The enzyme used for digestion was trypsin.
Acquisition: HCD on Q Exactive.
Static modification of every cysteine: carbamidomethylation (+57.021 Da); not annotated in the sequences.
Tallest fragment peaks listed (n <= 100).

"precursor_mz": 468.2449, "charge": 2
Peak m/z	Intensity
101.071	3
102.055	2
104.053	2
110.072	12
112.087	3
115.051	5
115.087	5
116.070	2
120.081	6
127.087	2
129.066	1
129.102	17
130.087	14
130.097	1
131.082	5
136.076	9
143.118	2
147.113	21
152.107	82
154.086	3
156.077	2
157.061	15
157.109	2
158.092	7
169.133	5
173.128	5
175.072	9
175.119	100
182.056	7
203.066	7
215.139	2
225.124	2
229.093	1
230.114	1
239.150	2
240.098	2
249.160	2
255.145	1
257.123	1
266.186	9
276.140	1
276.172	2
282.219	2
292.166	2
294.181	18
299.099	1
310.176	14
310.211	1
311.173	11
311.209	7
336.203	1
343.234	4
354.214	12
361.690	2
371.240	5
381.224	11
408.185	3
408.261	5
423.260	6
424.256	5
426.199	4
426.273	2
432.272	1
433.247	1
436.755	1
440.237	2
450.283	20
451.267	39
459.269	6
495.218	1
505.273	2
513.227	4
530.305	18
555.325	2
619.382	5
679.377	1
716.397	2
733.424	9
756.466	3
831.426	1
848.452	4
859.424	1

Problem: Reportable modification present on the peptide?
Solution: Yep: crotonylation on K4.

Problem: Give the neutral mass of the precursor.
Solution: Subtract 1.00728 from the m/z and multiply the result by 2: 934.475 Da.

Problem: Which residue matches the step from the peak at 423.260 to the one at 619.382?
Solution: The step is 196.122; lysine (K) with crotonylation has residue mass 196.121 and matches it.

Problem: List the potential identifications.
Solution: SDNK[+68.0262]LYK
Est. probability: 99%

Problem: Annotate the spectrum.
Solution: y1-H2O (129.102), y1-NH3 (130.087), Y immonium (136.076), y1 (147.113), a2 (175.072), b2 (203.066), y2-H2O (292.166), b3-H2O (299.099), y2 (310.176), y3 (423.260), b4-H2O (495.218), b4 (513.227), y4 (619.382), y5-NH3 (716.397), y5 (733.424), y6-NH3 (831.426), y6 (848.452)

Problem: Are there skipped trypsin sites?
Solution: None were missed.

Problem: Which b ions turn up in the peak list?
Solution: b2 and b4.

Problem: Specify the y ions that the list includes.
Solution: y1, y2, y3, y4, y5 and y6.

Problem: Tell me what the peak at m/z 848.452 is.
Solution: Identity of m/z 848.452: y6 - the last 6 residues (DNKLYK), charge 1+.